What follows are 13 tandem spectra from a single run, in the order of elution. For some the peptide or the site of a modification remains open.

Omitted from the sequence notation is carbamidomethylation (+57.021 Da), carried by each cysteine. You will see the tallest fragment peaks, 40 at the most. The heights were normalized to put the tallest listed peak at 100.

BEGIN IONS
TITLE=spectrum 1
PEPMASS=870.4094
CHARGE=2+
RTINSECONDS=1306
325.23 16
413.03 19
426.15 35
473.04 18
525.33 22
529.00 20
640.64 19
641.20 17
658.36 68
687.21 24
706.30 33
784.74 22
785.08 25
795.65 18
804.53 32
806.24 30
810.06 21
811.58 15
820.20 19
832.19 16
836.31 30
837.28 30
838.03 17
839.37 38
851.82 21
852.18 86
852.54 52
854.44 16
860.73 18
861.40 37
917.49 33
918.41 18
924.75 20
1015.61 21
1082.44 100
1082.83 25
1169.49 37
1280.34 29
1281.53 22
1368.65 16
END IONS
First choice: AASAAAQSPPPEGEGSGGAK [0.60]
What each peak is: 641.20 = b8-NH3 | 658.36 = b8 | 852.18 = b10 | 861.40 = precursor-H2O^2 | 1082.44 = y12 | 1169.49 = y13 | 1368.65 = y15

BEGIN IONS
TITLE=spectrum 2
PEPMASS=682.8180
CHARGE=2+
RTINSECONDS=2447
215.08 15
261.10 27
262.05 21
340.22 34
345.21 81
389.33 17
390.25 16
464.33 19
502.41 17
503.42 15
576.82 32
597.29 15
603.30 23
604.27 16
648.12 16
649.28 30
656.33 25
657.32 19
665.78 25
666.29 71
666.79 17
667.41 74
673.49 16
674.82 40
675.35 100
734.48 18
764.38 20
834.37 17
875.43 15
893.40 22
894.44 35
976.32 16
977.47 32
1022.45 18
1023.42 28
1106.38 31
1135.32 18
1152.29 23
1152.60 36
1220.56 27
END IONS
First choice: TLEECETLQNK [0.90]
Mods: only the fixed ones; Precursor error: -5.5 ppm; Intensity explained: 11%
What each peak is: 215.08 = b2 | 261.10 = y2 | 389.33 = y3 | 502.41 = y4 | 603.30 = y5 | 875.43 = y7-NH3 | 976.32 = b8

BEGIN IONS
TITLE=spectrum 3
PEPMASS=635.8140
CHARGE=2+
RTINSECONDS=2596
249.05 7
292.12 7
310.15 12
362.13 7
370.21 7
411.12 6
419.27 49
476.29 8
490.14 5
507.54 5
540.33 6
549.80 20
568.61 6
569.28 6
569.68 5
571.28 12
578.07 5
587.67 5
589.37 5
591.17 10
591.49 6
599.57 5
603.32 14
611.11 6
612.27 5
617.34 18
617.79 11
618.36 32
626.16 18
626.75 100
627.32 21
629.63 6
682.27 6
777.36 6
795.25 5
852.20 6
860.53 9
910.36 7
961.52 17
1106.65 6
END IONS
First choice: DGHTEAAIDLTK [0.99]
Mods: none; Precursor error: -5.2 ppm; Intensity explained: 49%
What each peak is: 292.12 = b3-H2O | 310.15 = b3 | 411.12 = b4 | 476.29 = y4 | 540.33 = b5 | 549.80 = y10^2 | 569.28 = y11-H2O^2 | 571.28 = y5-H2O | 589.37 = y5 | 611.11 = b6 | 626.75 = precursor-H2O^2 | 682.27 = b7 | 777.36 = b8-H2O | 795.25 = b8 | 860.53 = y8 | 910.36 = b9 | 961.52 = y9 | 1106.65 = b11-H2O

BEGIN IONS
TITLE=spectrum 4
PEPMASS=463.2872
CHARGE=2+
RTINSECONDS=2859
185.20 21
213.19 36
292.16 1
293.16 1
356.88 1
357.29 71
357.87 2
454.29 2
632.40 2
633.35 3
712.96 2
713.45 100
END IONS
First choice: IVPQIVEK [0.60]
What each peak is: 185.20 = a2 | 213.19 = b2 | 292.16 = b3-H2O | 357.29 = y6^2 | 454.29 = precursor-H2O^2 | 632.40 = b6-H2O | 633.35 = b6-NH3 | 713.45 = y6

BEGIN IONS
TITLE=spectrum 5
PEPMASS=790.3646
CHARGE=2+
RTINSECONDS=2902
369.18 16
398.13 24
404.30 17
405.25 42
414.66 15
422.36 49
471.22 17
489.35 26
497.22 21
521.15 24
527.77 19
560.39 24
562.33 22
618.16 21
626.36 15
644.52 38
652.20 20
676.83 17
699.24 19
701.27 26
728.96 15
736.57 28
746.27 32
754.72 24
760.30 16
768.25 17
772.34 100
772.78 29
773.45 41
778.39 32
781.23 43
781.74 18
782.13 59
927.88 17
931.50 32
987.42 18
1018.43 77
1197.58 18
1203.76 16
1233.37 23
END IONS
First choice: YLADVSDAQQQDAR [0.90]
Mods: none; Precursor error: -8.1 ppm; Intensity explained: 19%
What each peak is: 471.22 = y4-H2O | 489.35 = y4 | 562.33 = b5 | 781.23 = precursor-H2O^2 | 931.50 = y8 | 1018.43 = y9

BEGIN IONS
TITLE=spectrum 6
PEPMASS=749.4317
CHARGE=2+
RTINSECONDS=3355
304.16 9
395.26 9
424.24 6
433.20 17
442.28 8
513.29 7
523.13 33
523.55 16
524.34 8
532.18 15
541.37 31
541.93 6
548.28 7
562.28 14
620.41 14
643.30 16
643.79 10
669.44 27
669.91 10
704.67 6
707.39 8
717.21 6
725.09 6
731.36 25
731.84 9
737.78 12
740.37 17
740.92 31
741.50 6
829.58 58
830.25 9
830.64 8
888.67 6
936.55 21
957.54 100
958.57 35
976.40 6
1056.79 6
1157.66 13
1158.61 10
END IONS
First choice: LVQTVQPAVIQSSK [0.90]
Mods: none; Precursor error: -4.9 ppm; Intensity explained: 59%
What each peak is: 304.16 = y3-NH3 | 424.24 = b4-H2O | 442.28 = b4 | 513.29 = a5 | 541.37 = b5 | 562.28 = y5 | 643.30 = y12^2 or y6-H2O | 669.44 = b6 | 740.92 = precursor-H2O^2 | 829.58 = y8 | 936.55 = b9 | 957.54 = y9 | 958.57 = y9 isotope | 1056.79 = y10 | 1157.66 = y11 | 1158.61 = y11 isotope

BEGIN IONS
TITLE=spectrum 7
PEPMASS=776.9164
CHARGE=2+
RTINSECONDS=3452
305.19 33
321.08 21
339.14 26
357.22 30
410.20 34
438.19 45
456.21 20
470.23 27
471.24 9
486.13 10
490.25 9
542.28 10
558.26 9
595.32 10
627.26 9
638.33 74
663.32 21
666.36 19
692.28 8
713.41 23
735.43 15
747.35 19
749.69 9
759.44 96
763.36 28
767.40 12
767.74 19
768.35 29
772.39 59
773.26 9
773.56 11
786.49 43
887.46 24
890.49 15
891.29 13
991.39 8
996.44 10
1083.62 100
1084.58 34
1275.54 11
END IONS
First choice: VAIGEPVTPSTQTPR [0.90]
Mods: none; Precursor error: -4.8 ppm; Intensity explained: 29%
What each peak is: 470.23 = b5 | 471.24 = b5 isotope | 542.28 = y10^2 | 666.36 = b7 | 767.40 = b8 | 767.74 = precursor-H2O^2 | 786.49 = y7 | 887.46 = y8 | 1083.62 = y10 | 1084.58 = y10 isotope

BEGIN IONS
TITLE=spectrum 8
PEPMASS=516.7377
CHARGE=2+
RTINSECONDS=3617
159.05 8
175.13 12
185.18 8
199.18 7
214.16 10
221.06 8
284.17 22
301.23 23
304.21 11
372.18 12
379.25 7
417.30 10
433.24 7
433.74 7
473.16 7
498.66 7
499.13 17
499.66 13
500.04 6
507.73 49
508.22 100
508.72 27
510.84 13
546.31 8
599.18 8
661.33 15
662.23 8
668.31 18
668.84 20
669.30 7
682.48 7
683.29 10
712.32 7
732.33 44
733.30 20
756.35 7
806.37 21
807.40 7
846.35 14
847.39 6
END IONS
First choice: WNADELER [0.99]
Mods: none; Precursor error: -6.2 ppm; Intensity explained: 52%
What each peak is: 175.13 = y1 | 284.17 = b2-NH3 | 301.23 = b2 | 304.21 = y2 | 372.18 = b3 | 417.30 = y3 | 508.22 = precursor-H2O^2 | 546.31 = y4 | 599.18 = b5-NH3 | 661.33 = y5 | 662.23 = y5 isotope | 712.32 = b6-NH3 | 732.33 = y6 | 733.30 = y6 isotope | 846.35 = y7 | 847.39 = y7 isotope

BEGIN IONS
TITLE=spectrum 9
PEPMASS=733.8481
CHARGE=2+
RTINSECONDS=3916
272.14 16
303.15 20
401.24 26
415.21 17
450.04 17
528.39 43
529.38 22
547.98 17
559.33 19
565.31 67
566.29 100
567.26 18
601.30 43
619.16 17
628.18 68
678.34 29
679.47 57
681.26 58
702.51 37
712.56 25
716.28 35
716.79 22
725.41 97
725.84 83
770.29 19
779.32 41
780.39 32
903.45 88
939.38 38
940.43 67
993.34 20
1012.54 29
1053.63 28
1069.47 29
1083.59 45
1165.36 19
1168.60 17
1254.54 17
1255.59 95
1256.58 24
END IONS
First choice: IVSDLCTIDM[+15.9949]GAR [0.99]
Mods: oxidation on M10; Precursor error: -6.0 ppm; Intensity explained: 24%
What each peak is: 272.14 = a3 | 303.15 = y3 | 415.21 = b4 | 450.04 = y4 | 528.39 = b5 | 565.31 = y5 | 628.18 = y11^2 | 678.34 = y6 | 779.32 = y7 | 939.38 = y8 | 1254.54 = y11

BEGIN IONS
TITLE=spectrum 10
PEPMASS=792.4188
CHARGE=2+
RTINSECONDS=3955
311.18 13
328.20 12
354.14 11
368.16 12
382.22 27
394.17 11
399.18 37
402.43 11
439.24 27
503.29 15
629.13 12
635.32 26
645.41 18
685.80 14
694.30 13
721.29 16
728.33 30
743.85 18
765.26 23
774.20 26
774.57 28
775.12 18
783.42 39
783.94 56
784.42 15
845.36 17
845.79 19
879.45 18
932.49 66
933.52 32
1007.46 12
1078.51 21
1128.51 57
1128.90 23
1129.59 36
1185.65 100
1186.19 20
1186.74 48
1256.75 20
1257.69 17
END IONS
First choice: AAANAGPVSEAAATAIAK [0.99]
Mods: none; Precursor error: -5.3 ppm; Intensity explained: 55%
What each peak is: 311.18 = b4-NH3 | 328.20 = b4 | 382.22 = b5-NH3 | 399.18 = b5 | 439.24 = b6-NH3 | 503.29 = y5 | 629.13 = y14^2 | 635.32 = b8-NH3 | 645.41 = y7 | 685.80 = y15^2 | 721.29 = b9-H2O or y16^2 | 783.42 = precursor-H2O^2 | 845.36 = y9 | 932.49 = y10 | 933.52 = y10 isotope | 1128.51 = y12 | 1185.65 = y13 | 1256.75 = y14 | 1257.69 = y14 isotope

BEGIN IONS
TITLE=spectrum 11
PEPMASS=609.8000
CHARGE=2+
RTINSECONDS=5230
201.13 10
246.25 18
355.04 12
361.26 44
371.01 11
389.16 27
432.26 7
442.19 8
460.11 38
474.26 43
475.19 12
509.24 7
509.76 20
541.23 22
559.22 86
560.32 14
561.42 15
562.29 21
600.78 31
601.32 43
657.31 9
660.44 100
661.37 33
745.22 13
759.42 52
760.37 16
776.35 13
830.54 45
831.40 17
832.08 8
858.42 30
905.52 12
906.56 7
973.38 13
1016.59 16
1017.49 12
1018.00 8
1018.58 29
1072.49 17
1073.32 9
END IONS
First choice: DSGEAVWLDVK [0.99]
Mods: none; Precursor error: -6.0 ppm; Intensity explained: 77%
What each peak is: 246.25 = y2 | 361.26 = y3 | 389.16 = b4 | 432.26 = a5 | 442.19 = b5-H2O | 460.11 = b5 | 474.26 = y4 | 475.19 = y4 isotope | 509.24 = y9^2 | 541.23 = b6-H2O | 559.22 = b6 | 560.32 = b6 isotope | 600.78 = precursor-H2O^2 | 660.44 = y5 | 661.37 = y5 isotope | 745.22 = b7 | 759.42 = y6 | 760.37 = y6 isotope | 830.54 = y7 | 831.40 = y7 isotope | 858.42 = b8 | 973.38 = b9 | 1016.59 = y9 | 1017.49 = y9 isotope | 1072.49 = b10 | 1073.32 = b10 isotope

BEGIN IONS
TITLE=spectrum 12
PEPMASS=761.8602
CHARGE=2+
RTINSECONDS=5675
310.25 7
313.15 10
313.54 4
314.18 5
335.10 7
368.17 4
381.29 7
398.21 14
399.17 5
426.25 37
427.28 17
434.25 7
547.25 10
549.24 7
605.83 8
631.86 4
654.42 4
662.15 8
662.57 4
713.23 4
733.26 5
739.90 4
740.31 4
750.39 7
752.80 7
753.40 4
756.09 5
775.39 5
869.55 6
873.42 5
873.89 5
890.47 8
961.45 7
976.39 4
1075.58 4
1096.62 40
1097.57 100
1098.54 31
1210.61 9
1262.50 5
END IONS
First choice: FLDEQDLDLVCR [0.90]
Mods: only the fixed ones; Precursor error: -4.9 ppm; Intensity explained: 16%
What each peak is: 335.10 = y2 | 434.25 = y3 | 547.25 = y4 | 631.86 = y10^2 | 662.15 = y5 | 752.80 = precursor-H2O^2 | 775.39 = y6 | 873.42 = y7-NH3 | 890.47 = y7 | 976.39 = b8 | 1262.50 = y10

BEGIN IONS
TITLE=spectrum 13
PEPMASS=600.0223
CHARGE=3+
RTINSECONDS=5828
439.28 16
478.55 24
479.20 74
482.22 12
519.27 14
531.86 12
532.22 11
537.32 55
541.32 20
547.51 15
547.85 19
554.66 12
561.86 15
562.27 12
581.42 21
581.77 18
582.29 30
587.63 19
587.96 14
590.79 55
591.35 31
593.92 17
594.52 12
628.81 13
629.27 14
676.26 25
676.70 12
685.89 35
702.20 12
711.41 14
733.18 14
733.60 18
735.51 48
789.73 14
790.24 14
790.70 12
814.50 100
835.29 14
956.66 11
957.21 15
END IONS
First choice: VASAVLKPWLGPGVLYK [0.90]
Mods: none; Precursor error: -5.7 ppm; Intensity explained: 30%
What each peak is: 541.32 = b6 | 561.86 = b11^2 | 629.27 = y11^2 | 676.26 = y6 | 685.89 = y12^2 | 733.60 = y7 | 735.51 = y13^2 | 814.50 = y15^2

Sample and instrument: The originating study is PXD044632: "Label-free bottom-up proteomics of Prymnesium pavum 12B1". The sample was taken from Prymnesium parvum. Digestion of the proteins employed trypsin. The spectra come from Orbitrap Fusion, and fragmentation was by CID. MS2 resolution: low (0.5 m/z tolerance).